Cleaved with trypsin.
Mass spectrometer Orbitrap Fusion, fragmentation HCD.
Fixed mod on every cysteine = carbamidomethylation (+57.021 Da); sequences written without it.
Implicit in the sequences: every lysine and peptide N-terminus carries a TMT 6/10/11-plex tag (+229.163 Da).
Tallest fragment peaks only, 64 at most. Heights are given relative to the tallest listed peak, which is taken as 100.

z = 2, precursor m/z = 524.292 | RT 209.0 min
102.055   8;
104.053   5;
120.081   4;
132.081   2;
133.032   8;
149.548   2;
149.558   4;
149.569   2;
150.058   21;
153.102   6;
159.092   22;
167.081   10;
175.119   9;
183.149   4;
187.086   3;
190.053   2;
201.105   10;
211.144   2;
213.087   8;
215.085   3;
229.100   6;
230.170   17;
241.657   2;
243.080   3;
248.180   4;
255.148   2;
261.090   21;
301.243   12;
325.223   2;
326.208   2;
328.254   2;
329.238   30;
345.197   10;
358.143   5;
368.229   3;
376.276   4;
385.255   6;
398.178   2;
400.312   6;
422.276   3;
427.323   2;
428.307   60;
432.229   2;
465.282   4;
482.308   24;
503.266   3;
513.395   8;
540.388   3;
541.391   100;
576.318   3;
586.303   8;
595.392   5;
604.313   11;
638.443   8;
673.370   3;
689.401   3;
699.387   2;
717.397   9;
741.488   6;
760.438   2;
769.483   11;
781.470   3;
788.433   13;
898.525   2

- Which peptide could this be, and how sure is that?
  1. VVLPMEM (near certain)

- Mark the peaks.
  m/z 102.055: immonium E
m/z 104.053: immonium M
m/z 150.058: y1
m/z 183.149: LP-CO internal
m/z 201.105: PM-CO internal
m/z 211.144: LP internal
m/z 229.100: PM internal
m/z 230.170: cleaved tag
m/z 261.090: y2-H2O
m/z 301.243: a1
m/z 329.238: b1
m/z 358.143: PME internal
m/z 400.312: a2
m/z 428.307: b2
m/z 513.395: a3
m/z 541.391: b3
m/z 638.443: b4
m/z 741.488: a5
m/z 769.483: b5
m/z 898.525: b6

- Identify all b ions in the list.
  b1, b2, b3, b4, b5 and b6.

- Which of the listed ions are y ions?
  y1.

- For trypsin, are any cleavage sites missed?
  None present.

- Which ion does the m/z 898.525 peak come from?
  m/z 898.525, ion b6, the first 6 residues (VVLPME), charge 1+.